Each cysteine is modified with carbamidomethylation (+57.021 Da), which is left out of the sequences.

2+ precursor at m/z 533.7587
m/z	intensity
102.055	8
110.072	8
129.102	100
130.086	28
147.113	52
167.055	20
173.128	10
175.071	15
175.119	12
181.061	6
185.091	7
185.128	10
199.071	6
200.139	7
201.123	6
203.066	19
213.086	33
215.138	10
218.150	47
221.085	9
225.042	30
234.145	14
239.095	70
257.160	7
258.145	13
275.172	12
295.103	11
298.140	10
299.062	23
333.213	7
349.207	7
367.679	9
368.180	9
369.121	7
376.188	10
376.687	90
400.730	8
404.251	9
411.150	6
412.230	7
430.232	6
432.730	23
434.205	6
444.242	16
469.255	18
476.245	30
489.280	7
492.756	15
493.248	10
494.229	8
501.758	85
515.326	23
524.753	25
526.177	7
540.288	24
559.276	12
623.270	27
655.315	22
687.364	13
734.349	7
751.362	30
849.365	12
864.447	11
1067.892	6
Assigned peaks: 147.113 y1 +K | 218.150 y2 +A | 494.229 y4 +M[Oxidation]E | 623.270 y5 +E | 751.362 y6 +K | 376.188 y6(2+) | 864.447 y7 +L | 432.730 y7(2+) | 476.245 y8(2+) +S | 203.066 b2 +DS | 444.242 b4 +LK | 849.365 b7 +EM[Oxidation]E | 129.102 y1-H2O | 130.086 y1-NH3 | 200.139 y2-H2O | 201.123 y2-NH3 | 430.232 y4-CH4SO | 559.276 y5-CH4SO | 687.364 y6-CH4SO | 400.730 y7-CH4SO(2+) | 298.140 b3-H2O | 175.071 a2 | 501.758 p-CH4SO(2+) | 524.753 p-H2O(2+) | 102.055 E immonium
Interpretation: DSLKEM[Oxidation]EAK
Reliability: almost certain
Mods: oxidation on M6 | Error: +1.5 ppm | Bonds covered: 7 of 8 | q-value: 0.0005 | Protein match: peptide-methionine (S)-S-oxide reductase (AXG93_942s1210, A0A176WBA3) | Observed mass: 1065.503 Da | Order not shown by the fragments: M6-E7

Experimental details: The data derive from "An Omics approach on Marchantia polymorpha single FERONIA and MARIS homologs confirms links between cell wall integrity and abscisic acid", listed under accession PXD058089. Sample origin: Marchantia polymorpha. Experimental condition: run type: fraction series; material: thallus with rhizoids; pooled conditions: Tak-1, Tak-2, Mpfer-1, Mpmri-1; extract: strong cation exchange fractionation; fraction: SCX fraction 5. Cleaved with trypsin. Peptides were fragmented with HCD and the spectra were recorded on Q Exactive Plus.